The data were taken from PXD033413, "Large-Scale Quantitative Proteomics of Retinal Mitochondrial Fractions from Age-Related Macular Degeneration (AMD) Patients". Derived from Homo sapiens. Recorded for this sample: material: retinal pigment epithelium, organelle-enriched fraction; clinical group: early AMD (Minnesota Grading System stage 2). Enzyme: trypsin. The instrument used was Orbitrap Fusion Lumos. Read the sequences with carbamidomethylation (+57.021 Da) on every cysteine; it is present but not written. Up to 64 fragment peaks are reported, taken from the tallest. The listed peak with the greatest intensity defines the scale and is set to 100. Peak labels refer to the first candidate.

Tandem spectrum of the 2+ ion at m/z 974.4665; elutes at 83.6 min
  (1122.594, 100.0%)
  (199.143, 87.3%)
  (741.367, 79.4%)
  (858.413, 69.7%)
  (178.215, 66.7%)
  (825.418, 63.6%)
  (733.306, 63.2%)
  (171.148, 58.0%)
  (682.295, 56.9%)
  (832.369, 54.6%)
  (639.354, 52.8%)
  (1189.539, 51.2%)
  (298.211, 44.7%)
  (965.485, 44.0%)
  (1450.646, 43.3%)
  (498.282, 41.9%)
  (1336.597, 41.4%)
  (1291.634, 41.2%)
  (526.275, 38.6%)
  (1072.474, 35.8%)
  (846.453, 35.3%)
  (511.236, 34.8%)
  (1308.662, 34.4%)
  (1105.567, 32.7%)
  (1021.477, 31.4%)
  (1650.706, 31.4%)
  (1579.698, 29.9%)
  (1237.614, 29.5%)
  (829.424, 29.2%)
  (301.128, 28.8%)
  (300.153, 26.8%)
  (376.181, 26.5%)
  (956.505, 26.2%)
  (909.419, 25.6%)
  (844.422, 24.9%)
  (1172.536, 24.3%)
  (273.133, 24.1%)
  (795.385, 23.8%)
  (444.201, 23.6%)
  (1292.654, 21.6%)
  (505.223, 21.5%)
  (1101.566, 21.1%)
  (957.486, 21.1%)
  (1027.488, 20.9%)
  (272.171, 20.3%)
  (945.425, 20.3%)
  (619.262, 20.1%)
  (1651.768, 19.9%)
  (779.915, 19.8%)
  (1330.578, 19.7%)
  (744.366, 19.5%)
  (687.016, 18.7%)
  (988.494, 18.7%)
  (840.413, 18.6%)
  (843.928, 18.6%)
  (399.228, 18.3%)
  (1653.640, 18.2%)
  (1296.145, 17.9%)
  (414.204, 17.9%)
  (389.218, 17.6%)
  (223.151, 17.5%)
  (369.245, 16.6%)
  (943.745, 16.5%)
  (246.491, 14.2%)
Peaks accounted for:
199.14: b2
733.31: y6
171.15: a2
832.37: y7
1189.54: y10
298.21: b3
1450.65: y12
1336.60: y11
1650.71: y14
1579.70: y13
300.15: int(VAE)
376.18: y3
505.22: y4
619.26: y5
369.25: b4
Potential peptides: {"VVVAENFDEIVNNENKD": "99%"}
Mods: none
Molecular formula: C83H130N22O32
Calculated monoisotopic mass: 1946.9222 Da
Matched intensity: 29%
Bond coverage: 11 of 16
Source protein: Protein disulfide-isomerase A3 (PDIA3, P30101)
Position in protein: 380-396
Organism: Homo sapiens
Precursor neutral mass: 1946.918 Da
Termini: one end was not made by the enzyme
Residues the ladder does not order: D8-I10, N15-D17